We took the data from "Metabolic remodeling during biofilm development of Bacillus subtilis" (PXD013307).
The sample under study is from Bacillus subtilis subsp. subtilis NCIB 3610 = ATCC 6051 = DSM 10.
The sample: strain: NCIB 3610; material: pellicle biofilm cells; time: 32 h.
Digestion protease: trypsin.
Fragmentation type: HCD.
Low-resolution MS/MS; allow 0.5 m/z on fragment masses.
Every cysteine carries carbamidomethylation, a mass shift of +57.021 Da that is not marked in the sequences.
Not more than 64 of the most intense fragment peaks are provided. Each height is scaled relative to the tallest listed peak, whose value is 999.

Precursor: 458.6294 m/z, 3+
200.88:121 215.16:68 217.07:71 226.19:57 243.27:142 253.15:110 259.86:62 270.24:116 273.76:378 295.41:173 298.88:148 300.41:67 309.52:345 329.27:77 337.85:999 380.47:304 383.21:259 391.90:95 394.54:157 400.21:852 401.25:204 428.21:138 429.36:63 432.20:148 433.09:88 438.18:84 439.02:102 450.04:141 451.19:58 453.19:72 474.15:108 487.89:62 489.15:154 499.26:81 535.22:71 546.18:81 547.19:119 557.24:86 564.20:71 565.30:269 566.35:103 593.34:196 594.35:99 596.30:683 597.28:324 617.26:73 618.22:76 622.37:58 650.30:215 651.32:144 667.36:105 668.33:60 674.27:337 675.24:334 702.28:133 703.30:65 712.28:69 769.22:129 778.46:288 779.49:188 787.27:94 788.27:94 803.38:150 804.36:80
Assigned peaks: 400.21 is y4; 499.26 is y5 +V; 596.30 is y6 +P; 270.24 is b2 +LR; 383.21 is b3 +I; 593.34 is b5 +PI; 650.30 is b6 +G; 778.46 is b7 +K; 438.18 is b8^2 +P; 253.15 is b2-NH3; 298.88 is y6^2 or y9^3; 565.30 is b11^2 or a5; 401.25 is y4+i; 594.35 is b5+i; 597.28 is y6+i; 779.49 is b7+i
Best candidate: LRIPIGKPVPGAR (toss-up); else LRLPIGKPVPGAR (toss-up)
Neutral mass: 1372.866 Da